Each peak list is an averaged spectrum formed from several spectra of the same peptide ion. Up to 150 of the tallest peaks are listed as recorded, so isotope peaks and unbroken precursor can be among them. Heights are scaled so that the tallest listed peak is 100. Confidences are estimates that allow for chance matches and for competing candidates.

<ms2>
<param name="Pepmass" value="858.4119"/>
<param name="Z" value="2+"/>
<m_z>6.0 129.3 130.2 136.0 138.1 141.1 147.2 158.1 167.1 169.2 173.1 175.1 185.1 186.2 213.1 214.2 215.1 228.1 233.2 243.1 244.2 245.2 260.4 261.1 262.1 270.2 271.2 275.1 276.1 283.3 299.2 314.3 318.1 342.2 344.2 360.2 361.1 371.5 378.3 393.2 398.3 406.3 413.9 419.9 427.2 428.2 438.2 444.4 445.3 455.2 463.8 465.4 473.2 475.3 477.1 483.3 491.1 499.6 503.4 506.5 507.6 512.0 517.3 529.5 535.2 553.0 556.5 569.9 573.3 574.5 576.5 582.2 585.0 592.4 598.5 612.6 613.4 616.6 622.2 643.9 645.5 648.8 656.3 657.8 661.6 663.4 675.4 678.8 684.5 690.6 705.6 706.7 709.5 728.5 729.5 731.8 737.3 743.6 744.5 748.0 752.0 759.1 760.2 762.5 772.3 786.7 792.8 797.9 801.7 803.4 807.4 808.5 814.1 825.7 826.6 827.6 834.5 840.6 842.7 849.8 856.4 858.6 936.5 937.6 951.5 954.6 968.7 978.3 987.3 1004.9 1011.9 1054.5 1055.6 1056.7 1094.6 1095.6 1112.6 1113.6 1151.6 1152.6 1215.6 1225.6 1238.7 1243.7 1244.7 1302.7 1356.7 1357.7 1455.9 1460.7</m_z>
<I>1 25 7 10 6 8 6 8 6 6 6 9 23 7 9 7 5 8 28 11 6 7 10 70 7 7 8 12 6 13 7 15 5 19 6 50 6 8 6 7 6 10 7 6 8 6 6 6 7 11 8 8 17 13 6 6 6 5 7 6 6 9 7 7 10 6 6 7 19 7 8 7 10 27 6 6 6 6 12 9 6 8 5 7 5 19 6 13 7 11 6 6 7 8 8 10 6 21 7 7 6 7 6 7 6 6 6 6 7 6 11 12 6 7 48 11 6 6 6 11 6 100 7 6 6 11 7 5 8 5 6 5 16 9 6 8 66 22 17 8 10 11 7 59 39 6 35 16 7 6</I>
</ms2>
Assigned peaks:
- 147.2: y1+
- 275.1: y2+
- 406.3: y3+
- 535.2: y4+
- 592.4: y5+
- 663.4: y6+
- 826.6: y7+
- 413.9: y7++
- 954.6: y8+
- 1055.6: y9+
- 1112.6: y10+
- 1243.7: y11+
- 1356.7: y12+
- 1455.9: y13+
- 728.5: y13++
- 261.1: b2+
- 360.2: b3+
- 473.2: b4+
- 129.3: y1-H2O+
- 936.5: y8-H2O+
- 1094.6: y10-H2O+
- 1095.6: y10-NH3+
- 243.1: b2-H2O+
- 342.2: b3-H2O+
- 455.2: b4-H2O+
- 233.2: a2+
- 445.3: a4+
- 136.0: imm(Y)
- 361.1: b3+ iso1
- 827.6: y7+ iso1
- 1056.7: y9+ iso1
- 1113.6: y10+ iso1
- 1244.7: y11+ iso1
- 1357.7: y12+ iso1
Candidates, best first:
* EMVIMGTQYAGEMKK (confidence 0.99)
PTMs: none
Bonds covered: 13 of 14
From protein: Phosphoenolpyruvate carboxykinase (ATP) (Q9SLZ0)
Protein positions: 315-329
Stretches of unproven order: E1-M2

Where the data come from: The sample comes from Zea mays. The data were collected using HCD fragmentation. The fragment scans are low resolution (about ±0.5 m/z).